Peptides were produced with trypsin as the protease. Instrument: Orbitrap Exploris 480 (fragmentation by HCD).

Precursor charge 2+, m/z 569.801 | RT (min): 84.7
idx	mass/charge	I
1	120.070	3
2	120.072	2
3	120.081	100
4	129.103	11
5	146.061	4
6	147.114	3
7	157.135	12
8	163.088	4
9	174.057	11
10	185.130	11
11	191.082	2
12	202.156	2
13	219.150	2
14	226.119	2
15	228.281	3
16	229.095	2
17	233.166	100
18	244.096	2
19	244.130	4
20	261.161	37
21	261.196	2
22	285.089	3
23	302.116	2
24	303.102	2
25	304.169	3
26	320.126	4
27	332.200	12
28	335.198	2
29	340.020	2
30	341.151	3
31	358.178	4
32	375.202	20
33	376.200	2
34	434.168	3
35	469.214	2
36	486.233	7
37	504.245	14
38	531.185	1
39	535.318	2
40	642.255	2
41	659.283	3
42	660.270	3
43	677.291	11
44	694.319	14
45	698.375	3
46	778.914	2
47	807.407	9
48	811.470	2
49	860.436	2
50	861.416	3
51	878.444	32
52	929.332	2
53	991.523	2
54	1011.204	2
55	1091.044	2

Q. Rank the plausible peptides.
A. FIALW[Trp->Kynurenin]ENNK (90%)

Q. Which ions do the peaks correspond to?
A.
m/z 147.114: y1
m/z 375.202: y3
m/z 504.245: y4
m/z 694.319: y5
m/z 807.407: y6
m/z 991.523: y8
m/z 261.161: b2
m/z 332.200: b3
m/z 878.444: b7
m/z 129.103: y1-H2O
m/z 244.130: y2-NH3
m/z 358.178: y3-NH3
m/z 486.233: y4-H2O
m/z 677.291: y5-NH3
m/z 860.436: b7-H2O
m/z 861.416: b7-NH3
m/z 233.166: a2
m/z 157.135: internal IA-CO
m/z 185.130: internal IA
m/z 229.095: internal NN
m/z 244.096: internal EN
m/z 302.116: internal W[Trp->Kynurenin]E-H2O
m/z 304.169: internal LW[Trp->Kynurenin]
m/z 320.126: internal W[Trp->Kynurenin]E
m/z 434.168: internal W[Trp->Kynurenin]EN
m/z 120.081: F immonium

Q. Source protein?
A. 30K protein 2 (101735447, E5EVW2), residues 148 to 156 (other genes whose proteins hold it: 1).

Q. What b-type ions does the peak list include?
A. b2, b3 and b7.

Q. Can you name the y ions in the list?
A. y1, y3, y4, y5, y6 and y8.